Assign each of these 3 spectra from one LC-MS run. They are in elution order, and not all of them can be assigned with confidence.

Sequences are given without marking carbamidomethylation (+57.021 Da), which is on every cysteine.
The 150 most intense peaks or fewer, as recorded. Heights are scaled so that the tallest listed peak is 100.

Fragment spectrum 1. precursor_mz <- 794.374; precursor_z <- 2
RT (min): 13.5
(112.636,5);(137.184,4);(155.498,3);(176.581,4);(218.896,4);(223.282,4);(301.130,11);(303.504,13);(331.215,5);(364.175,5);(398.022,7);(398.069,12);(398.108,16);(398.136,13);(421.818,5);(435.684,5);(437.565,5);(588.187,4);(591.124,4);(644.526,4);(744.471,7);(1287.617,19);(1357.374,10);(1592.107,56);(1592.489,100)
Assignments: 301.130 b2 | 1287.617 y11
Best hit: YHPDKNKDEDAQK (45%)

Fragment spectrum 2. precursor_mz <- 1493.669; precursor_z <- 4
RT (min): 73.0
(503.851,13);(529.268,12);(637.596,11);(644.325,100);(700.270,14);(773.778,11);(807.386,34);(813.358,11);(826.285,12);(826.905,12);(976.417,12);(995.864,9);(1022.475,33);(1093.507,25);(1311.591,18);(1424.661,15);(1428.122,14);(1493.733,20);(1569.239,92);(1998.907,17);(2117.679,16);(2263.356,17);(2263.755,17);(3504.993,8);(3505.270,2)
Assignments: nothing assigned
Best hit: not identified

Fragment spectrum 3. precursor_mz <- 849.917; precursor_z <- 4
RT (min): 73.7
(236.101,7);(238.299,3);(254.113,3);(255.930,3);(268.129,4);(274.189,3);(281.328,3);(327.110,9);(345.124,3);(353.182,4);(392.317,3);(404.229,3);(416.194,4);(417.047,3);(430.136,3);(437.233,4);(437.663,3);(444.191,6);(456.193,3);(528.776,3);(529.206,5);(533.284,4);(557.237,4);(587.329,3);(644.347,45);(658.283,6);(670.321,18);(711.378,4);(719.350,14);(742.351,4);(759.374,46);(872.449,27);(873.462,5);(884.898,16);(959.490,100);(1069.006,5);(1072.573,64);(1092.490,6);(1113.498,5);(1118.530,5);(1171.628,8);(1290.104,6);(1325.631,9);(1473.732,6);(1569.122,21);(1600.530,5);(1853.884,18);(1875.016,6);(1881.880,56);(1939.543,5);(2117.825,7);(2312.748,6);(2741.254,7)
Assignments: nothing assigned
Best hit: unidentified

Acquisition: Species of origin: Schistosoma mansoni. Conditions of this sample: material: esophageal fragment; time: adult, 45 days after mouse infection. The digest was prepared with trypsin.